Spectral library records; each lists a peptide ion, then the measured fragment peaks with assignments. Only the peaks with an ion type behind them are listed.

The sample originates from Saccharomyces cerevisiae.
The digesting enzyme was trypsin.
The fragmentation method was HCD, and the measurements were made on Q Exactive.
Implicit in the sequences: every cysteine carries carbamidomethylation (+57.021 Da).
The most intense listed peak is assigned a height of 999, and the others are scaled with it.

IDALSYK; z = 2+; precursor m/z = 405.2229
mz 84.08; relInt 33; assignment immonium K-NH3
mz 86.10; relInt 999; assignment immonium L/I
mz 129.10; relInt 72; assignment y1-H2O
mz 130.09; relInt 26; assignment y1-NH3
mz 136.08; relInt 41; assignment immonium Y
mz 147.11; relInt 79; assignment y1
mz 157.13; relInt 25; assignment internal AL-CO
mz 185.13; relInt 16; assignment internal AL
mz 187.07; relInt 20; assignment internal DA
mz 201.12; relInt 91; assignment a2
mz 229.12; relInt 89; assignment b2
mz 272.16; relInt 19; assignment a3
mz 300.15; relInt 33; assignment b3
mz 310.18; relInt 61; assignment y2
mz 387.18; relInt 20; assignment internal DALS
mz 397.21; relInt 84; assignment y3
mz 510.29; relInt 20; assignment y4
mz 581.33; relInt 70; assignment y5
mz 678.34; relInt 13; assignment y6-H2O
mz 696.35; relInt 94; assignment y6
Chance of being right: 99%